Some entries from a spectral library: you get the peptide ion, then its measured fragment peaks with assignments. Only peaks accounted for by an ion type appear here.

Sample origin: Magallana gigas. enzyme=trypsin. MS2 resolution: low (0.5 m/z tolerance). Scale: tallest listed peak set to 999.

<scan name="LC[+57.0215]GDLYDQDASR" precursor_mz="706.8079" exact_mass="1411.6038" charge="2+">
<ions>
  <p m_z="446.22" ab="166" label="b4"/>
  <p m_z="559.28" ab="301" label="b5"/>
  <p m_z="576.27" ab="230" label="y5"/>
  <p m_z="650.45" ab="516" label="y11++"/>
  <p m_z="691.37" ab="516" label="y6"/>
  <p m_z="697.51" ab="999" label="precursor-H2O++"/>
  <p m_z="837.34" ab="160" label="b7"/>
  <p m_z="854.35" ab="711" label="y7"/>
  <p m_z="855.35" ab="268" label="y7 iso1"/>
  <p m_z="967.42" ab="231" label="y8"/>
  <p m_z="1139.44" ab="596" label="y10"/>
  <p m_z="1140.44" ab="357" label="y10 iso1"/>
</ions>
</scan>
Reliability: 0.99